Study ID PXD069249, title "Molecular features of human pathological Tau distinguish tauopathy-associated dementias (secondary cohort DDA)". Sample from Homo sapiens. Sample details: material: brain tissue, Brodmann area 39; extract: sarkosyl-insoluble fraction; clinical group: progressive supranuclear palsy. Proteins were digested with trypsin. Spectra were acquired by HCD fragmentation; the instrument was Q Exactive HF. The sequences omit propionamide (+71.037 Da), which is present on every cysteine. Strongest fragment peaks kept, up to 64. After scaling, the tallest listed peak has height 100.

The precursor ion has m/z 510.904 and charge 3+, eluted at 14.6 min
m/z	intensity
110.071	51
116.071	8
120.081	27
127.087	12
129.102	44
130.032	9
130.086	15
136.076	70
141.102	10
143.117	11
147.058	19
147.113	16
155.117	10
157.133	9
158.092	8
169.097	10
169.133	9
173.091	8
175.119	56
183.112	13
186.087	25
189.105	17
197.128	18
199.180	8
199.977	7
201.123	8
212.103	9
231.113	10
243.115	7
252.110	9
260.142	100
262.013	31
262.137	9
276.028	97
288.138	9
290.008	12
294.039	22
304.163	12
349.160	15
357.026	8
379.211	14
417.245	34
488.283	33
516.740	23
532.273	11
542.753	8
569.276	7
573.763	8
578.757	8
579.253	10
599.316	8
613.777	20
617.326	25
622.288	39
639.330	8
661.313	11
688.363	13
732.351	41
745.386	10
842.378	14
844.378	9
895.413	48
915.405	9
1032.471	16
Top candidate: CIPNHYAEDLER
Chance of being right: 99%
Mods: only the fixed ones | Explained intensity: 48% | Bonds covered: 10 of 11 | Protein's organism: Homo sapiens | Observed mass: 1529.690 Da | Cleavage: one end was not made by the enzyme | Residues the ladder does not order: C1-I2
Peak labels:
  110.071 imm(H)
  136.076 imm(Y)
  147.058 a1
  158.092 y1-NH3
  175.119 y1
  212.103 int. PN
  252.110 int. NH
  260.142 a2
  288.138 b2
  304.163 y2
  349.160 int. PNH
  417.245 y3
  516.740 y8++
  532.273 y4
  573.763 y9++
  613.777 y10-NH3++
  622.288 y10++
  661.313 y5
  732.351 y6
  895.413 y7
  1032.471 y8